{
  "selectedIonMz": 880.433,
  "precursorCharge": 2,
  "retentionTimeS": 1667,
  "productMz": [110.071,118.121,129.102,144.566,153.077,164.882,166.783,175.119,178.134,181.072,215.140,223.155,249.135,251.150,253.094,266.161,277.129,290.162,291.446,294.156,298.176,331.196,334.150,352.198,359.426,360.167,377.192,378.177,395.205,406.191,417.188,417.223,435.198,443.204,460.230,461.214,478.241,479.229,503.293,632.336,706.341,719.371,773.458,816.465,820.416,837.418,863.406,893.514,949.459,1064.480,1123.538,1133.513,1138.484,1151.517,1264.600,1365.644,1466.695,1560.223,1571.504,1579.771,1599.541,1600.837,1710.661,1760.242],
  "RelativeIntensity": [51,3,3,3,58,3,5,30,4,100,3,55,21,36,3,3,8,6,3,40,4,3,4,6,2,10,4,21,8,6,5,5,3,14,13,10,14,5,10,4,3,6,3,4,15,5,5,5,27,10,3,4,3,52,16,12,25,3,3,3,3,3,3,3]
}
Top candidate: [Carbamyl]-HITTISDETSEQVTR - 99%
Mods: carbamylation on the N-terminus
Calculated monoisotopic mass: 1758.8384 Da
Matched intensity: 62%
Backbone bonds with an ion: 12 of 14
From protein: GA-binding protein alpha chain (GABPA, Q06546)
Measured neutral mass: 1758.851 Da
Fragment ions:
181.072 b1
153.077 a1
1151.517 y10
110.071 H immonium
294.156 b2
175.119 y1
949.459 y8
1466.695 y13
1264.600 y11
820.416 y7
478.241 b4-H2O
1365.644 y12
503.293 y4
1064.480 y9
395.205 b3
719.371 y6
377.192 b3-H2O
1133.513 y10-H2O
632.336 y5
215.140 int IT
266.161 a2
1579.771 y14

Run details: Material from Homo sapiens was analysed. Recorded for this sample: clinical group: histologically normal; time: adult; material: CD4+ T cells; extract: basic reversed-phase peptide fractionation; method: basic reversed-phase fractionation, LTQ Orbitrap Velos; fraction: 24. Proteins were subjected to digestion with trypsin. Ion dissociation was performed by HCD.